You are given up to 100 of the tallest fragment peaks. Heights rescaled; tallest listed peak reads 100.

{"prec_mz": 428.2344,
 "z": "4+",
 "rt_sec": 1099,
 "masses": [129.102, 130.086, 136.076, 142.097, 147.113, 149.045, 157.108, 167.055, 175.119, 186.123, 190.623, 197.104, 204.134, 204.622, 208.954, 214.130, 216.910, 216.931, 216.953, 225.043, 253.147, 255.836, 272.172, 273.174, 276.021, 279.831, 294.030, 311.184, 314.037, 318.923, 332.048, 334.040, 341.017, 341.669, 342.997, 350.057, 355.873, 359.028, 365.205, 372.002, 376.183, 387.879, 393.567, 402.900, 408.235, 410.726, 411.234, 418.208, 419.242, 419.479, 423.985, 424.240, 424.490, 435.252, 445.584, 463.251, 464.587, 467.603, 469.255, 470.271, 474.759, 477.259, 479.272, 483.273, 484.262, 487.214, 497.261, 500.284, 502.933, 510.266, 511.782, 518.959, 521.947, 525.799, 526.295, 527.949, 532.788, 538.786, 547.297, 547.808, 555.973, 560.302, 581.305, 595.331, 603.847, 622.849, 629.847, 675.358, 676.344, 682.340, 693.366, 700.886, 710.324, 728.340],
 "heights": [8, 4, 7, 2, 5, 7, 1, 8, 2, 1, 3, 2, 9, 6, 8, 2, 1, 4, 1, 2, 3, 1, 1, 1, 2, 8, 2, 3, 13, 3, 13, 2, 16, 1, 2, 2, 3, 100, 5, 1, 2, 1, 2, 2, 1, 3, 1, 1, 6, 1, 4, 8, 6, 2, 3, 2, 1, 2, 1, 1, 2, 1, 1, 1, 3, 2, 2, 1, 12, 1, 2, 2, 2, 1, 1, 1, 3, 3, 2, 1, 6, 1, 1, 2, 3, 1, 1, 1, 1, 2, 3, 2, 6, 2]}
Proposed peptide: RVGRRPDQQLQGDGK
Confidence in the match: confident, 99%
Modifications: none
Calculated monoisotopic mass: 1708.9081 Da
Mass error: +0.2 ppm
Share of listed intensity explained: 22%
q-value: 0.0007
From protein: SERPINE1 mRNA-binding protein 1 (Serbp1, Q9CY58)
Residues: 108-122
Species: Mus musculus
Precursor neutral mass: 1708.908 Da
Residues whose order the peaks leave open: R1-D7
Marked peaks: 502.933 = b13(3+) | 204.134 = y2 | 279.831 = b7(3+) | 129.102 = y1-18 | 419.242 = b7(2+) | 365.205 = b9(3+) | 147.113 = y1 | 130.086 = y1-17 | 603.847 = b10(2+) | 538.786 = b9-17(2+) | 410.726 = b7-17(2+) | 445.584 = b11(3+) | 521.947 = b14(3+) | 487.214 = y5-17 | 595.331 = b10-17(2+) | 402.900 = b10(3+) | 376.183 = y4 | 474.759 = b8-17(2+) | 547.297 = b9(2+) | 186.123 = y2-18 | 464.587 = b12(3+) | 483.273 = b8(2+)

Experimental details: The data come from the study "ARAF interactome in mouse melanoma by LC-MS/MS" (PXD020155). The sample was prepared from Mus musculus. Recorded for this sample: strain: NRAS-mutated mouse melanoma cells; material: cultured melanoma cells; medium: HAM F-12 with 10% fetal bovine serum; extract: anti-ARAF immunoprecipitation, on-bead tryptic digest. The protease here was trypsin. Fragmentation was carried out by HCD, with Q Exactive HF-X as the instrument.